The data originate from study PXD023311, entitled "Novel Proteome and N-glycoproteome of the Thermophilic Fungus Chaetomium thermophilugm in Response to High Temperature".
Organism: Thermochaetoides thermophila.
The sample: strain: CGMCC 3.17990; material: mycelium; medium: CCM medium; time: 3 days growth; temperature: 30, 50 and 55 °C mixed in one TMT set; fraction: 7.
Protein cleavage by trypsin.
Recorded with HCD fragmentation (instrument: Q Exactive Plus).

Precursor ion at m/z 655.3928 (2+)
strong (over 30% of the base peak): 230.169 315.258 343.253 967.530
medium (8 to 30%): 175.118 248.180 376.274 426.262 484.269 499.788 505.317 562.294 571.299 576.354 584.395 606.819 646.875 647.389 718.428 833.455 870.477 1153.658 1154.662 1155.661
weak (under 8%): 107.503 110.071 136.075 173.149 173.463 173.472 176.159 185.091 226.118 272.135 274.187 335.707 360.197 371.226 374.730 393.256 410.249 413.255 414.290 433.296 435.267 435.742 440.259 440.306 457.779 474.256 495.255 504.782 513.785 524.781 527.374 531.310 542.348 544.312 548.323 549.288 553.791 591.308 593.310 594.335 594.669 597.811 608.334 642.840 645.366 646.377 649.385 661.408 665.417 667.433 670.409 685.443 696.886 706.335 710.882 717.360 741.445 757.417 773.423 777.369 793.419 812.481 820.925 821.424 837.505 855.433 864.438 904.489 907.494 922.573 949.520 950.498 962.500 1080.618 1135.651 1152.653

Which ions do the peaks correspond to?
175.12: y1 | 360.20: y3 | 645.37: y6 | 773.42: y7 | 870.48: y8 | 435.74: y8++ | 967.53: y9 | 484.27: y9++ | 343.25: b1 | 440.31: b2 | 665.42: b4 | 837.51: b6 | 272.14: y2-NH3 | 949.52: y9-H2O | 950.50: y9-NH3 | 315.26: a1 | 646.88: p-NH3++ | 495.26: int. PPQTA | 608.33: int. PPQTAI | 230.17: whole tag

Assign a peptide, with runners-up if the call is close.
[TMT6plex]-LPPQTAIANR
Conf.: 99%

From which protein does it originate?
NAD(+) diphosphatase (CTHT_0023570, G0S500, Chaetomium thermophilum), residues 390 to 399.